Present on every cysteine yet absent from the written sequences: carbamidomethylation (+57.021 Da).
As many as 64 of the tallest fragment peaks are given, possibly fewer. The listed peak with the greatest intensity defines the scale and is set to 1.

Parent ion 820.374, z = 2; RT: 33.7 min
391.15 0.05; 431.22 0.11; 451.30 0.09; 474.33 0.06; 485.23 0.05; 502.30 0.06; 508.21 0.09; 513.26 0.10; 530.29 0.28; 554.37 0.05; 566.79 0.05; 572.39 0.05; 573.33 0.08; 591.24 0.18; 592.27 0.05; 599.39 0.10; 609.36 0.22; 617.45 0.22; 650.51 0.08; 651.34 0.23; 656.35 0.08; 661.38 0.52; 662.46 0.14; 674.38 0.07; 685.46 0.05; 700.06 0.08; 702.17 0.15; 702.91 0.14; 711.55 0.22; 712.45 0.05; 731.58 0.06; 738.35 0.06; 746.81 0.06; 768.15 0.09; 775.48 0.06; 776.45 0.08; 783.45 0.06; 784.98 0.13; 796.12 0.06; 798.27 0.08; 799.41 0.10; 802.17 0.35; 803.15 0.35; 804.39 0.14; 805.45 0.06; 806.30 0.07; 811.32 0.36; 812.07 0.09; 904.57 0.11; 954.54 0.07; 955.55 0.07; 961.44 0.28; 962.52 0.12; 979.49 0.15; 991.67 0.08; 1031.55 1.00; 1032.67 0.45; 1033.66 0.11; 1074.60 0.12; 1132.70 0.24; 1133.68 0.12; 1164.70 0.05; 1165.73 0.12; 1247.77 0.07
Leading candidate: FASSDTPLCPLCGSK
ID confidence: firm, 99%
Lower-ranked matches: nothing close
Modified residues: only the fixed ones
Calculated mass: 1638.7382 Da
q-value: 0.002
Source protein: Uncharacterized protein YdjO (ydjO, O34759)
Termini: one end was not made by the enzyme
Residues whose order the peaks leave open: P7-C9, P10-L11, C12-K15
Ion assignments:
451.30	y4
661.38	y6
1031.55	y9
1132.70	y10
566.79	y10++
1247.77	y11
711.55	y13++
746.81	y14++
508.21	b5
609.36	b6
979.49	b9
591.24	b6-H2O
961.44	b9-H2O
811.32	precursor-H2O++
662.46	y6 isotope
962.52	b9-H2O isotope
1032.67	y9 isotope
1133.68	y10 isotope

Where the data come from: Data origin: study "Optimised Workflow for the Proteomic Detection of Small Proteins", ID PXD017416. The sample analysed here came from Bacillus subtilis subsp. subtilis str. 168. Experimental condition: strain: 168 trp+; material: cells (intracellular proteins); extract: Lys-C digest; method: LTQ Orbitrap Elite, CID. Fragmentation mode: CID. Expect fragment mass errors of up to 0.5 m/z.